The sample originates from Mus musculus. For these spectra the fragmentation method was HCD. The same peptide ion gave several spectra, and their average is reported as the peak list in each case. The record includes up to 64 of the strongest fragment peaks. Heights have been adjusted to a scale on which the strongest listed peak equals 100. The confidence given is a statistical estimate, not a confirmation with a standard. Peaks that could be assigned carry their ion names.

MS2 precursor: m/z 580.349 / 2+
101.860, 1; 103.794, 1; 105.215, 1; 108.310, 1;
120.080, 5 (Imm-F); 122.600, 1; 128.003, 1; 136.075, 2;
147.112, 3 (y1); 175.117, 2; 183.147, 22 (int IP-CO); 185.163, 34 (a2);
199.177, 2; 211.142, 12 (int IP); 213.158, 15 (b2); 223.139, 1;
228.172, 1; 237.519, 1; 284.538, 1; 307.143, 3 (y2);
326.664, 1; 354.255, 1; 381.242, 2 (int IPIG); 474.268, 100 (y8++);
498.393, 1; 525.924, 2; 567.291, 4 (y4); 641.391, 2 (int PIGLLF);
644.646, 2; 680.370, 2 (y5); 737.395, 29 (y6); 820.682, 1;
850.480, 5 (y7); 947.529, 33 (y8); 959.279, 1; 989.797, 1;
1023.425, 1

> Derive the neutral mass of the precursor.
1158.683 Da = 2 × (m/z − 1.00728).

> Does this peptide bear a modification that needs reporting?
Yes. The peptide carries the following: carbamidomethylation on C9.

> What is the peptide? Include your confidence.
#1 VIPIGLLFC(+57.02)K [99%]

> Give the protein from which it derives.
Serotransferrin (Tf, Q921I1), residues 148 to 157.

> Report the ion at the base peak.
m/z 474.268 is labelled y8++, which refers to the last 8 residues (PIGLLFCK), charge 2+.